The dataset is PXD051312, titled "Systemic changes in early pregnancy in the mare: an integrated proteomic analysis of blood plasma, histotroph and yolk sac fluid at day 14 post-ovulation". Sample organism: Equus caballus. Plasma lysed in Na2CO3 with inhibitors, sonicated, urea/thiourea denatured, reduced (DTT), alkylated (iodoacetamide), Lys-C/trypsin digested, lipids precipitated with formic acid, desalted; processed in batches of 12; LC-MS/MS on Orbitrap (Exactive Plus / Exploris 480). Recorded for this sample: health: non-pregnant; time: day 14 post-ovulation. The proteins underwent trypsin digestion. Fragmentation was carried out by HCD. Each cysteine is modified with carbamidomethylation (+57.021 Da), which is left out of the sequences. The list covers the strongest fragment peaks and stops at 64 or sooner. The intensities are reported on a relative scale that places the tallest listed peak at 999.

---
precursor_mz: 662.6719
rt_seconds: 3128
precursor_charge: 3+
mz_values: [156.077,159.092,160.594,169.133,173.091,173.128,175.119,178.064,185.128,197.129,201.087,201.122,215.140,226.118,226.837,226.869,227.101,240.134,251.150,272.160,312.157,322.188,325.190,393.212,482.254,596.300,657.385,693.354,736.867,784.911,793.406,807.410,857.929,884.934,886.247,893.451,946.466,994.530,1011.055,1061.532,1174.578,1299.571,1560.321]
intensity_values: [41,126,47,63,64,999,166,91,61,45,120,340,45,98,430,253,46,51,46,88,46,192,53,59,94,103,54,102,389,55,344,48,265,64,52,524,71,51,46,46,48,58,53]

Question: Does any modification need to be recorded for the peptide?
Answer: Nope.

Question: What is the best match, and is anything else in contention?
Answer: {"SLAELSGHLDRQVEEFR": "99%"}

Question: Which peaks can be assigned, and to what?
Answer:
- 173.091: internal AE-CO
- 173.128: a2+
- 175.119: y1+
- 185.128: internal LA
- 201.087: internal AE
- 201.122: b2+
- 226.118: y3++
- 251.150: internal HL
- 272.160: b3+
- 322.188: y2+
- 482.254: y7++
- 693.354: y11++
- 736.867: y12++
- 793.406: y13++
- 807.410: y6+
- 857.929: y14++
- 884.934: y15-NH3++
- 893.451: y15++
- 946.466: y7-NH3+
- 1174.578: y9-NH3+

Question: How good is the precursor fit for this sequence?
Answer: Theoretical m/z 662.6728; mass error -1.4 ppm.

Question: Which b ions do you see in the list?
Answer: b2 and b3.

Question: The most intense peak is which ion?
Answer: m/z 173.128 is a2+: the first 2 residues (SL), charge 1+, minus CO.

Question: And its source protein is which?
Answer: Apolipoprotein A-IV (APOA4, F6RZ27), residues 291 to 307.